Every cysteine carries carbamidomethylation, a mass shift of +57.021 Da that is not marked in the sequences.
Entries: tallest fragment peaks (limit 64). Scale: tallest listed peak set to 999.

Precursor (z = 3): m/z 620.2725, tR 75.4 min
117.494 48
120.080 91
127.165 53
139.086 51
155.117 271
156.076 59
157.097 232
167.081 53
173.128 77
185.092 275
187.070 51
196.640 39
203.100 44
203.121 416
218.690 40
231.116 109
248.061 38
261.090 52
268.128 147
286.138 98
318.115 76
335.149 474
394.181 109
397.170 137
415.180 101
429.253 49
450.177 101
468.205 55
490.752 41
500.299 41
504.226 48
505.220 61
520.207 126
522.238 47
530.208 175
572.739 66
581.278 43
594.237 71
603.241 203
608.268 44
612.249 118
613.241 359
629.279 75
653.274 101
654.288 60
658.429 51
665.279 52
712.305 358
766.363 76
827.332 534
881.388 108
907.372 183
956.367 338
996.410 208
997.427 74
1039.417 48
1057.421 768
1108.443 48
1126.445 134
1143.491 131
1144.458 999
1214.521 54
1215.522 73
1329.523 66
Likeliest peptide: VMEGLDAFDDLMQHTH (confident)
Modified residues: none
Molecular formula: C79H119N21O27S2
Calculated monoisotopic mass: 1857.8026 Da
Precursor error: -3.7 ppm
Bond coverage: 11 of 15
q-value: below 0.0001
Protein match: Prostaglandin E synthase 2 (PTGES2, Q9H7Z7)
Protein's organism: Homo sapiens
Observed mass: 1857.796 Da
Residues the ladder does not order: V1-M2, E3-L5, H14-T15
Identified fragments:
203.12  a2
996.41  y8
1126.45  y9-NH3
1143.49  y9
394.18  y3
231.12  b2
881.39  y7
653.27  y5
120.08  imm F
766.36  y6
1215.52  y10 isotope
1329.52  y11
505.22  y4-NH3
156.08  y1
1214.52  y10
665.28  y11++
504.23  y4-H2O
522.24  y4

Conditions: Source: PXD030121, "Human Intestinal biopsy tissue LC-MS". Origin (species): Homo sapiens. Biopsy ground in liquid nitrogen, TCA/acetone precipitation, urea solubilisation, reduction/alkylation, trypsin digestion; EASY-nLC 1200 nanoflow LC, Orbitrap Exploris 480, label-free. Conditions of this sample: material: colon biopsy tissue; clinical group: severe ulcerative colitis; treatment: none (no infliximab history). The protease used was trypsin. The measurements used Orbitrap Exploris 480 as the mass spectrometer and HCD for fragmentation.